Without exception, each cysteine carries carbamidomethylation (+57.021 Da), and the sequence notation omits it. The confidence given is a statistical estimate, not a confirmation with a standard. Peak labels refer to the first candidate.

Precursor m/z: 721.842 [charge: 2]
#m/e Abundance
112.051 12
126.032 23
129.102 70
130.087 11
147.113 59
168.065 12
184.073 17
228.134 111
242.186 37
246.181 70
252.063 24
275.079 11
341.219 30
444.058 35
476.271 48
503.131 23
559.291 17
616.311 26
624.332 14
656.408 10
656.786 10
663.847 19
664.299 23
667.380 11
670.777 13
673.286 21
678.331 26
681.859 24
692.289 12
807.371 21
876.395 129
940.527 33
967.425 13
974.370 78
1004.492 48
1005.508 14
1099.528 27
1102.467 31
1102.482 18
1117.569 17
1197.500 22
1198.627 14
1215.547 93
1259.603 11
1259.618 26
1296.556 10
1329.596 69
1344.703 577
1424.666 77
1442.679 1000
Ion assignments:
ion	m/z
y1 +K	147.113
y2 +V	246.181
y4 +TE	476.271
y6 +SD	678.331
y7 +E	807.371
y8 +S(ph)	974.370
y9 +K	1102.467
y10 +L	1215.547
y11 +N	1329.596
b2 +LN	228.134
b3 +L	341.219
b10	1197.500
y1-H2O	129.102
y1-NH3	130.087
y8-H3PO4	876.395
y9-H3PO4	1004.492
y10-H3PO4	1117.569
y10-H3PO4++	559.291
y11-H3PO4++	616.311
y11-NH3++	656.786
b6-H3PO4	667.380
b10-H3PO4	1099.528
prec	1442.679
Candidate: LNLKS(ph)ESDTEVK
How sure: near certain
Also possible: none found
Calculated mass: 1441.6702 Da
Matched intensity: 64%
Bond coverage: 9 of 11
Species: Exaiptasia diaphana

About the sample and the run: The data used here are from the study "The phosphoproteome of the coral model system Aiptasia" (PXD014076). The sample was obtained from Exaiptasia diaphana. Sample details: material: whole anemones; extract: TiO2 phosphopeptide enrichment after high pH fractionation. The protease here was trypsin. Charge deconvolution was applied to those fragments whose charge was readable.